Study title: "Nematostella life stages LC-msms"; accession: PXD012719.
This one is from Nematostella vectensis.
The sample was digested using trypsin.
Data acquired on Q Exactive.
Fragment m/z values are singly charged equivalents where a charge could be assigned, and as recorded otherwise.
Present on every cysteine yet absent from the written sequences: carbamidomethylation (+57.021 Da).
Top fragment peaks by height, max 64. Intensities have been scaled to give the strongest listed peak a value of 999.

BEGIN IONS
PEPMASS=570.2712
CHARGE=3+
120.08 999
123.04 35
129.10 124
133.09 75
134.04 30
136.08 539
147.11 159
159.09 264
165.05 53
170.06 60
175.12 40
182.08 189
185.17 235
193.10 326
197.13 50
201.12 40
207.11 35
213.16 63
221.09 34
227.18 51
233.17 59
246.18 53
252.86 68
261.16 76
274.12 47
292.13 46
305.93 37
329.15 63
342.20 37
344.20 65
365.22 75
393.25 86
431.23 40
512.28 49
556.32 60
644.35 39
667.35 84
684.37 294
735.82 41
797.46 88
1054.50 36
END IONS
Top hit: GYWEDNFIQYFVK (prob. 99%)
Mods: none
Elemental formula: C84H109N17O22
Theoretical neutral mass: 1707.7933 Da
Precursor error: -0.9 ppm
Intensity explained: 69%
Bond coverage: 7 of 12
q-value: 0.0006
Source protein: Leucine carboxyl methyltransferase 1 (NEMVEDRAFT_v1g131993, A7SU99)
Measured neutral mass: 1707.792 Da
Stretches of unproven order: G1-Y2, W3-F7
Fragment matches:
F immonium	120.08
y1-H2O	129.10
Y immonium	136.08
y1	147.11
W immonium	159.09
a2	193.10
y3^2	197.13
b2	221.09
int(FI-CO)	233.17
y2	246.18
int(FI)	261.16
int(QY)	292.13
y3	393.25
y4	556.32
y5-NH3	667.35
y5	684.37
y6	797.46